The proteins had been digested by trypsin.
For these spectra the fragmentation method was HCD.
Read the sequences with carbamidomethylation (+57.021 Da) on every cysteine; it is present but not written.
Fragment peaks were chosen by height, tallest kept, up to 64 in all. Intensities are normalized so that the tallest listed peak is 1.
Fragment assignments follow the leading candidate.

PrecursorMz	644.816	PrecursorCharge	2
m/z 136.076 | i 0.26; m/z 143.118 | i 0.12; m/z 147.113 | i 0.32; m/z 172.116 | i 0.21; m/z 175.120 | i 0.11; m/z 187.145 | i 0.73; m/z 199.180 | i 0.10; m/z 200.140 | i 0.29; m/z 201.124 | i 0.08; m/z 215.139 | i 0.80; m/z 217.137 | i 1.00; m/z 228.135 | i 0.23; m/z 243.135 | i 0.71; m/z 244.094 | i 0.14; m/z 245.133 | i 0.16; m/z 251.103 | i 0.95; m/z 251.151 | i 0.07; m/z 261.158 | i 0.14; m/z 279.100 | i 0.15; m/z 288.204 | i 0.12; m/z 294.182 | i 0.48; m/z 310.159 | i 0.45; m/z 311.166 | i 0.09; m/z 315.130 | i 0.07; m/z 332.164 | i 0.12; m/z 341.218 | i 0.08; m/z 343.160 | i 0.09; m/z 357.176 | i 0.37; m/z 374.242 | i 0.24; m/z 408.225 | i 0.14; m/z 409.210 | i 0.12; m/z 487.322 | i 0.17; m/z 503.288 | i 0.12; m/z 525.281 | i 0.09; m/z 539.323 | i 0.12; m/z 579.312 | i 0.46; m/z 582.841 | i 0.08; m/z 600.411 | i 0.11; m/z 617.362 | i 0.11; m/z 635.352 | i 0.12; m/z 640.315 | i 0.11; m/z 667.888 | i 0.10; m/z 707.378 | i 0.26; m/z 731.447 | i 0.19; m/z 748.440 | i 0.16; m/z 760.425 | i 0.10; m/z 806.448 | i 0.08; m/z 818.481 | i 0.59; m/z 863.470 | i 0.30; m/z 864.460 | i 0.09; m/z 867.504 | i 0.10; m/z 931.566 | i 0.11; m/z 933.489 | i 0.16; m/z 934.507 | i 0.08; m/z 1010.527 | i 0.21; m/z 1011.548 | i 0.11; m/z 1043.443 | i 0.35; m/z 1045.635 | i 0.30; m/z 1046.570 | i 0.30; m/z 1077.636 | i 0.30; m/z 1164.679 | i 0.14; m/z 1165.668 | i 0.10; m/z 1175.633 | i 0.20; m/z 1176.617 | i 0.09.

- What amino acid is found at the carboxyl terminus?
  Lysine, symbol K.

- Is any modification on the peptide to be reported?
  No reportable modification.

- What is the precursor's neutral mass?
  Evaluating 2 × (m/z − 1.00728) gives 1287.617 Da.

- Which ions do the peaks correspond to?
  147.113 (y1 +K), 294.182 (y2 +F), 408.225 (y3 +N), 635.352 (y5 +NL), 748.440 (y6 +I), 863.470 (y7 +D), 1010.527 (y8 +F), 279.100 (b2 +DY), 251.103 (a2), 341.218 (internal INL), 343.160 (internal DIN), 136.076 (Y immonium)

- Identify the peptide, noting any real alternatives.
  DYFDINLNFK 0.99

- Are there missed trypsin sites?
  Zero missed sites.

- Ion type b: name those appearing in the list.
  b2.